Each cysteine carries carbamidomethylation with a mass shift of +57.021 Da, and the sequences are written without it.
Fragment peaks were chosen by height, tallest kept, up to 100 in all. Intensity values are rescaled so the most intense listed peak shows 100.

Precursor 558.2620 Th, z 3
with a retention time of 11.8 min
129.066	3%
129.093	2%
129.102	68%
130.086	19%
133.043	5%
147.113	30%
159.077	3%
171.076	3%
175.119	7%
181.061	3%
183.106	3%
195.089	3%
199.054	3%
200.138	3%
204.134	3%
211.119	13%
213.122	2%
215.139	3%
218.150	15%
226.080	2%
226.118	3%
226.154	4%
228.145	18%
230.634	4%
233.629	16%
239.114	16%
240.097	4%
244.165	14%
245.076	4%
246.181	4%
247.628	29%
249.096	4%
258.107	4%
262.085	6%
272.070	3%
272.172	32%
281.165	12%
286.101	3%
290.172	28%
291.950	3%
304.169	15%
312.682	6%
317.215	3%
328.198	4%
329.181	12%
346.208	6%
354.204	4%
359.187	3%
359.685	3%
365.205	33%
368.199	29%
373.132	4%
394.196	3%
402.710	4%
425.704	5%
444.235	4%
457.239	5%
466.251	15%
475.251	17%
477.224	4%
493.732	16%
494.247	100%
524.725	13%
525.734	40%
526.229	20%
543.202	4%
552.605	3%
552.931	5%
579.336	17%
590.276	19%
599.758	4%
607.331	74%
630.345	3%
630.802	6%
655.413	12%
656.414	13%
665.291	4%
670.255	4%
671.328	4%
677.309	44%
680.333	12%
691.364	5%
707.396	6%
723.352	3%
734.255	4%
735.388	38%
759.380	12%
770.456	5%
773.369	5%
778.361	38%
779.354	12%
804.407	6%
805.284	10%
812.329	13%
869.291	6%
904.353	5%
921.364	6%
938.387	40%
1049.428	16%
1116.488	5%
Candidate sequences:
1) ARHEIQCTSDEQAK: 0.99
Modifications: only the fixed ones
Intensity explained: 64%
Bonds covered: 12 of 13
Protein match: Vigilin (MEDL_42451, A0A8S3T7P4)
Order not shown by the fragments: A1-R2
Peak labels: {"129.102": "y1-H2O", "130.086": "y1-NH3", "133.043": "Imm-C(cam)", "147.113": "y1", "183.106": "b3++", "200.138": "y2-H2O", "211.119": "b2-NH3", "218.150": "y2", "228.145": "b2", "239.114": "b4-NH3++", "240.097": "internal-EQ-H2O", "245.076": "internal-DE", "247.628": "b4++", "258.107": "internal-EQ", "262.085": "internal-CT", "304.169": "b5++", "328.198": "y3-H2O", "329.181": "y3-NH3", "346.208": "y3", "359.685": "b6-NH3++", "365.205": "b3", "368.199": "b6++", "373.132": "internal-DEQ", "457.239": "y4-H2O", "466.251": "a4", "475.251": "y4", "477.224": "b4-NH3", "494.247": "b4", "524.725": "y9-H2O++", "579.336": "a5", "590.276": "y5", "607.331": "b5", "677.309": "y6", "707.396": "a6", "735.388": "b6", "778.361": "y7", "921.364": "y8-NH3", "938.387": "y8", "1049.428": "y9-NH3"}

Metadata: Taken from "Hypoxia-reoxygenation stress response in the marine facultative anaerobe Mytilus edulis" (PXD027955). The sample was obtained from Mytilus edulis. Sample details: material: digestive gland mitochondria; extract: phosphoprotein enrichment; treatment: hypoxia-reoxygenation (10 min anoxia, 15 min reoxygenation). Cleaved with trypsin. Instrument = Q Exactive.